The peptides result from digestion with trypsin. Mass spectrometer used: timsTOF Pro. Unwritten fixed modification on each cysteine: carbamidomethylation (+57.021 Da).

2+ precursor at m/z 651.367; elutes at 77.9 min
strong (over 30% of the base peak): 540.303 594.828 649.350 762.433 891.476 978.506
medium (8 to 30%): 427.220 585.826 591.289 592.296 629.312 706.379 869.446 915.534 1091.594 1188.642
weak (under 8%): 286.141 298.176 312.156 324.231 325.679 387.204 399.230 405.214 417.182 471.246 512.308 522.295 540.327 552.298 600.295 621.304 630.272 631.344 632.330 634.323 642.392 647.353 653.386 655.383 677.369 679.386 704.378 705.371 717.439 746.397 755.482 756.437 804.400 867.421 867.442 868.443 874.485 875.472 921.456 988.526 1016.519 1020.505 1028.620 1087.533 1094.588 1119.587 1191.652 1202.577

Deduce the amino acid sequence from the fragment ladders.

Precursor neutral mass is 1300.719 Da (m/z 651.367, charge state 2+).

y ladder from the C-terminus, baseline water + proton = 19.018:
y ion 552.298: +533.280 = a stretch that the mass alone does not identify
y ion 649.350: +97.052 = P
y ion 762.433: +113.083 = L/I
y ion 891.476: +129.043 = E
y ion 978.506: +87.030 = S
y ion 1091.594: +113.088 = L/I
y ion 1188.642: +97.048 = P
From the last y ion to the intact peptide (MH+): 113.08 = L/I

Starting from a proton (1.007), the b series reads from the N-terminus:
b ion 324.231: +323.224 = a stretch that the mass alone does not identify
b ion 540.303: +216.072 = a gap that could be D + T, or E + S
b ion 653.386: +113.083 = L/I

Sequence with mass gaps: LPLSELP[533.280 Da]. L stands for leucine or isoleucine, which have the same mass.

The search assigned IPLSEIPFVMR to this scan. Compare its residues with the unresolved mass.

The gap of 533.280 is FVMR, calculated 533.278.
Peptide mass: 1300.721 Da (calculated).

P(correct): 99%
Peak labels:
- y4, 552.298
- y5, 649.350
- y6, 762.433
- y7, 891.476
- y8, 978.506
- y9, 1091.594
- y10, 1188.642
- y10(2+), 594.828
- b3, 324.231
- b5, 540.303
- b6, 653.386
- y5-NH3, 632.330
- y10-H2O(2+), 585.826
- b5-H2O, 522.295
- a5, 512.308
- int(PLS), 298.176
- int(PLSE), 427.220
Looks chimeric with: VDAFYIGDMLR [z=2] - b3 286.141, y5 591.289, y6 704.378, y7 867.442